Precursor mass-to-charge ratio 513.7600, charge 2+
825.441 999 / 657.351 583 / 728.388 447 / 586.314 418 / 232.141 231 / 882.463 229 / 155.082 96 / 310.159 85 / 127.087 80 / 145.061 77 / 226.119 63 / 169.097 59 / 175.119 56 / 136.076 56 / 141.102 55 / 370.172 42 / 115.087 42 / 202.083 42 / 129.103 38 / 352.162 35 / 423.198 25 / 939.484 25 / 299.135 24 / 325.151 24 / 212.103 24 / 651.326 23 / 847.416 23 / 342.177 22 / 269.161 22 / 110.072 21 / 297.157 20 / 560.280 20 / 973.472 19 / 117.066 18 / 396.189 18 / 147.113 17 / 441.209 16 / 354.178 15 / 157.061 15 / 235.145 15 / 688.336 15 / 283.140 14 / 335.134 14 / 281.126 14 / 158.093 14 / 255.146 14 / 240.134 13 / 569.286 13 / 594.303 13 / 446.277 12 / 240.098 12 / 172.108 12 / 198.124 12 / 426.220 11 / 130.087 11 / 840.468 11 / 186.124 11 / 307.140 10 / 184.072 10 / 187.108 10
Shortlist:
1) SGGPAAK(bio)GR | fairly confident
Mods: biotinylation on K7 | Elemental formula: C42H71N15O13S | Calculated monoisotopic mass: 1025.5076 Da | Precursor error: -2.1 ppm | Share of listed intensity explained: 87% | Cleavages seen: 8 of 8 | Protein: Sodium stibogluconate resistance protein (Tb07.27E10.660, Q57ZF5) | Order taken from the database: none
Assigned peaks: 117.066 a2, 127.087 internal GP-28, 141.102 internal PA-28, 145.061 b2, 155.082 internal GP, 158.093 y1-17, 169.097 internal PA, 175.119 y1, 184.072 b3-18, 202.083 b3, 212.103 internal GGP, 226.119 internal GPA, 232.141 y2, 240.134 internal PAA, 281.126 b4-18, 283.140 internal GGPA, 297.157 internal GPAA, 299.135 b4, 342.177 a5, 352.162 b5-18, 370.172 b5, 423.198 b6-18, 426.220 internal AK(bio), 441.209 b6, 569.286 y3-17, 586.314 y3, 594.303 internal PAAK(bio), 651.326 internal PAAK(bio)G, 657.351 y4, 728.388 y5, 825.441 y6, 882.463 y7, 939.484 y8

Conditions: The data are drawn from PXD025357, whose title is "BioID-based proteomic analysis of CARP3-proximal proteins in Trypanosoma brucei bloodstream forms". The sample was prepared from Trypanosoma brucei. Sample conditions: material: cells; time: bloodstream form. Peptides were produced with trypsin as the protease. Instrument | Q Exactive. Peaks come from MaxQuant's processed lists, in which most multiply charged fragments are given as 1+.